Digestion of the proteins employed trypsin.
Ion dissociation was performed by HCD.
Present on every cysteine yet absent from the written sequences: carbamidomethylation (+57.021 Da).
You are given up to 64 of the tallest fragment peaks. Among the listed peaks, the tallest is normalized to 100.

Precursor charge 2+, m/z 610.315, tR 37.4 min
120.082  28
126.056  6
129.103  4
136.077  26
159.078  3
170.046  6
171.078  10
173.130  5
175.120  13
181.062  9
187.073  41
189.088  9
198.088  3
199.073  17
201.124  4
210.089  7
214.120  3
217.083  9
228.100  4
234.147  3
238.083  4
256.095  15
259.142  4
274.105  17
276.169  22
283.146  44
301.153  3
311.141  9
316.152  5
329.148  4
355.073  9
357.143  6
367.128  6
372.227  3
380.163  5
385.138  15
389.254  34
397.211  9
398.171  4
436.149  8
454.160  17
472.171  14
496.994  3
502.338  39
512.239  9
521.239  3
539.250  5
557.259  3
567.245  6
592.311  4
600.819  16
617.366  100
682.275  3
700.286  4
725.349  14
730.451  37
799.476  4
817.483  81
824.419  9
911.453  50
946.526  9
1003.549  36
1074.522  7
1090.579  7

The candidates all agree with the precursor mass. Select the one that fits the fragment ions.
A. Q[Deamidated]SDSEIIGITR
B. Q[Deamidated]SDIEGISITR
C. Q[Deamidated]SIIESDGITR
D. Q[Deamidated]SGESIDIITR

Q[Deamidated]SGESIDIITR, choice D. Counting the matched b and y ions gives 6 for A, 6 for B, 6 for C and 12 for D.

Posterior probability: 99%
Interpreted peaks: y(1)+ +R at 175.12; y(2)+ +T at 276.17; y(3)+ +I at 389.25; y(4)+ +I at 502.34; y(5)+ +D at 617.37; y(6)+ +I at 730.45; y(7)+ +S at 817.48; y(8)+ +E at 946.53; y(9)+ +G at 1003.55; y(10)+ +S at 1090.58; b(2)+ +Q[Deamidated]S at 217.08; b(3)+ +G at 274.11; y(2)-NH3+ at 259.14; y(3)-NH3+ at 372.23; y(7)-H2O+ at 799.48; b(2)-H2O+ at 199.07; b(3)-H2O+ at 256.10; b(4)-H2O+ at 385.14; b(5)-H2O+ at 472.17; b(7)-H2O+ at 700.29; a(2)+ at 189.09; internal GE-CO at 159.08; internal SI-CO at 173.13; internal GE at 187.07; internal SI at 201.12; internal SID at 316.15